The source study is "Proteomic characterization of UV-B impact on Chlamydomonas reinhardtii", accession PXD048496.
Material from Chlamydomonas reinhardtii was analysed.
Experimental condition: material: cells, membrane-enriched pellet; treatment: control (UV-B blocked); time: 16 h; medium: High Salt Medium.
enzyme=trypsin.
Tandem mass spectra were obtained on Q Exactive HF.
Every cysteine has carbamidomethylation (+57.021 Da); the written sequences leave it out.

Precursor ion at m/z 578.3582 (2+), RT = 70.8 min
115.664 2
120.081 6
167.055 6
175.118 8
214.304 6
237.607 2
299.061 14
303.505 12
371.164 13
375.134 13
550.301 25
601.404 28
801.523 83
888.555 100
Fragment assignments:
175.118  y1 +R
601.404  y5
801.523  y7 +SL
888.555  y8 +S
ID: GLPSSLLLLSR
Assignment confidence: highly likely
Modified residues: none
Formula: C52H94N14O15
Monoisotopic mass: 1154.7023 Da
Precursor error: -0.4 ppm
Explained intensity: 69%
Bonds covered: 4 of 10
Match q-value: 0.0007
Source protein: Mitochondrial proton/calcium exchanger protein (CHLRE_15g639150v5, A0A2K3CWS2)
Residues: 460-470
Taxon: Chlamydomonas reinhardtii
Residues whose order the peaks leave open: G1-P3, S5-L6, L7-S10